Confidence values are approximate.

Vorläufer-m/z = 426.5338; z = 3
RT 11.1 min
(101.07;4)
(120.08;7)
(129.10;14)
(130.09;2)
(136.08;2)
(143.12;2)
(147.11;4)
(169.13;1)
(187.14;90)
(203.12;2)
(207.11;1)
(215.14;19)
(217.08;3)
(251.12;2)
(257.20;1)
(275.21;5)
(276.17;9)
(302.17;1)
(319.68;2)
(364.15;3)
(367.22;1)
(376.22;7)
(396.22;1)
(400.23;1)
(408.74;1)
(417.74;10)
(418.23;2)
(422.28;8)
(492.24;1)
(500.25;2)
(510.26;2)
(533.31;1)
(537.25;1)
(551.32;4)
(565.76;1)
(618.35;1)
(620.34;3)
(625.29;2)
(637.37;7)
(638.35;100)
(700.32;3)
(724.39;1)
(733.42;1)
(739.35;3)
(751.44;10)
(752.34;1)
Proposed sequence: FMGNKYSESSK
Match confidence: 90%
Calculated mass: 1276.5758 Da; Precursor mass error: +3.0 ppm; Matched intensity: 11%; Taxon: Cellulophaga lytica; Neutral mass: 1276.580 Da; Order not fixed by the main ion series: G3-K5, S7-S10
Fragment annotation:
  120.08 imm. F
  129.10 y1-H2O
  130.09 y1-NH3
  136.08 imm. Y
  147.11 y1
  251.12 a2
  500.25 y9++
  537.25 y5
  565.76 y10++
  700.32 y6
Further peaks fit a co-eluting peptide: TLSEFKK, charge 2, m/z 426.75; its peaks: b2 215.14, y2 275.21, b3 302.17, y3 422.28, y4 551.32, y5 638.35, y6 751.44

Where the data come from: The study covers Cellulophaga lytica and Pseudosulfitobacter pseudonitzschiae. Sample details: material: cells from agar colonies; medium: RMAR agar (1.2% agar). Enzyme: trypsin. Instrument: Orbitrap Exploris 480 (fragmentation by HCD).